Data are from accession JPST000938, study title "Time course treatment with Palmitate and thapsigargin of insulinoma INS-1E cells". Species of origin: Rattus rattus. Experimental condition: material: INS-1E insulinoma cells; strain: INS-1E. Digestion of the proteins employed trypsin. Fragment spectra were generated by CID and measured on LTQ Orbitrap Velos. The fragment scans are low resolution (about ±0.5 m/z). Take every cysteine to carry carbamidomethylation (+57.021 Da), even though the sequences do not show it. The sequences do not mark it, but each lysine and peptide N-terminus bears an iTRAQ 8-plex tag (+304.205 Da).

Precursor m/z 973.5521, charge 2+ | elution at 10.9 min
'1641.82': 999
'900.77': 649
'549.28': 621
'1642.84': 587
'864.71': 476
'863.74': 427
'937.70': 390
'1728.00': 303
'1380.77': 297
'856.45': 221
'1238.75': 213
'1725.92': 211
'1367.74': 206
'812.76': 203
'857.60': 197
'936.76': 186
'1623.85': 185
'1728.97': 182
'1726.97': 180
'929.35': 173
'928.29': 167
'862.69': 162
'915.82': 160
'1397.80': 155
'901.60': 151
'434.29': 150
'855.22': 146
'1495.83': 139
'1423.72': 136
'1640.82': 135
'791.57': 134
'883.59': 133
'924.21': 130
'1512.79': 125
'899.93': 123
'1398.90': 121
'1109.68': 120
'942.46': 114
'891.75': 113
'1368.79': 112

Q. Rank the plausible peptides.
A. EDQKEEKQ [very strong]

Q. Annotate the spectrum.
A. b7(2+) = 900.77, b2 = 549.28, y6-NH3 = 1380.77, b5 = 1238.75, b6 = 1367.74, y6 = 1397.80, b1 = 434.29, y7-NH3 = 1495.83, y7 = 1512.79, y6+i = 1398.90, b4 = 1109.68, b6+i = 1368.79

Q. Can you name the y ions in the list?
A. y6 and y7.

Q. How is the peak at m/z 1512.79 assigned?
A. The ion y7 accounts for m/z 1512.79: the last 7 residues (DQKEEKQ), charge 1+.